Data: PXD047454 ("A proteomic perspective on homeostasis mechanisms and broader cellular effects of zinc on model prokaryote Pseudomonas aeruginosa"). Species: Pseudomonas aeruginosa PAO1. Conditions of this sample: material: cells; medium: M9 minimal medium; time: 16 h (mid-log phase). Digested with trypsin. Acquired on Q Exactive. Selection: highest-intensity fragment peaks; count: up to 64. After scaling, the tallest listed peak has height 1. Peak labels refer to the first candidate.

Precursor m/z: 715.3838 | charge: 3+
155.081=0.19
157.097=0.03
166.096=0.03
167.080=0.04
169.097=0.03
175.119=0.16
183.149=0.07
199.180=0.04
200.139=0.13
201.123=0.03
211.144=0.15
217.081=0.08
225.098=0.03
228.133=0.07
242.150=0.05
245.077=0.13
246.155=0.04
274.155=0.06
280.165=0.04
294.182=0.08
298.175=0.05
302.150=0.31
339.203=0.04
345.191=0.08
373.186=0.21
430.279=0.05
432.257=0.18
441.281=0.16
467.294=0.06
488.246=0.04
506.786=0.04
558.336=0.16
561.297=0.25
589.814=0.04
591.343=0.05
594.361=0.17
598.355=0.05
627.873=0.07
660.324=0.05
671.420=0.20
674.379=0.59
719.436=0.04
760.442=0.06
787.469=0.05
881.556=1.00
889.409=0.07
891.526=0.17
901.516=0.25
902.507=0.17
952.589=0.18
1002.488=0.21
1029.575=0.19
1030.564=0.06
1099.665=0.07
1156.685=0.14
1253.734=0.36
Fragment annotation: {"175.119": "y1", "432.257": "y4", "561.297": "y5", "674.379": "y6", "787.469": "y7", "901.516": "y8", "1029.575": "y9", "245.077": "b2", "889.409": "b9", "1002.488": "b10", "217.081": "a2", "339.203": "internal GPAL"}
Candidates, best first: {"DESGFKGPALLQNILESGLR": "almost certain"}
Monoisotopic mass: 2143.1273 Da | Precursor mass error: +1.0 ppm | Protein: Cell division protein ZipA (zipA, Q9I3I5) | Residues: 159-178 | Observed mass: 2143.130 Da
Another precursor seems to contribute: TAKPPVPSLPGFAPLIQALAR (3+, m/z 715.42): y2 246.155, y4 430.279, y5 558.336, b6 594.361, y6 671.420, y8 881.556, b9 891.526, y9 952.589, y10 1099.665, y11 1156.685, y12 1253.734